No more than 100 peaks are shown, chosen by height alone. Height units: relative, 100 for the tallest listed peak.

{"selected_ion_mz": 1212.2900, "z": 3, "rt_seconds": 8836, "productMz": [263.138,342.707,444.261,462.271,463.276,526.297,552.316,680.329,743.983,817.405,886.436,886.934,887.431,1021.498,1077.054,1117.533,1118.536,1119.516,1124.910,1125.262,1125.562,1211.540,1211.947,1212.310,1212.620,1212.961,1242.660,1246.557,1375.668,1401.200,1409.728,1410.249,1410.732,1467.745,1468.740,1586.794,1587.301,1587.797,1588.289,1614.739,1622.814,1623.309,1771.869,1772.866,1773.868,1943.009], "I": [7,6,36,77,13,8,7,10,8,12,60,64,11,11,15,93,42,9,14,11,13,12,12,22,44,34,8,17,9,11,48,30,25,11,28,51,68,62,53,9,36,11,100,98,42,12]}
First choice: VYKAPEEPN[Deamidated]IQVNPLGIPVNSKEPEEVATC[Carbamidomethyl]VGR - 25%; VYKAPEEPNIQ[Deamidated]VNPLGIPVNSKEPEEVATC[Carbamidomethyl]VGR - 20%; VYKAPEEPNIQVN[Deamidated]PLGIPVNSKEPEEVATC[Carbamidomethyl]VGR - 10%; VYKAPEEPNIQVNPLGIPVNSKEPEEVATC[Carbamidomethyl]VGR isolated at M+1 - 5%
Precursor neutral mass: 3633.848 Da
Fragment ions for the first candidate: 1117.53 y10, 1246.56 y11, 1771.87 y16, 886.44 y16²⁺, 1409.73 y26²⁺, 1622.81 y30²⁺, 1124.91 y31³⁺, 263.14 b2, 462.27 b4, 817.41 b7, 1401.20 y26-NH3²⁺, 444.26 b4-H2O, 1125.56 b10-NH3, 1943.01 b18-H2O, 526.30 int(PVNSK), 463.28 b4 isotope, 886.93 y16²⁺ isotope, 887.43 y16²⁺ 2nd isotope, 1118.54 y10 isotope, 1623.31 y30²⁺ isotope, 1772.87 y16 isotope, 1773.87 y16 2nd isotope

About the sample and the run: The sample is from Homo sapiens. Recorded for this sample: material: saphenous vein tissue; clinical group: normal saphenous vein; extract: 4 M guanidine hydrochloride extract. Cleavage enzyme: trypsin. The fragments were produced by HCD.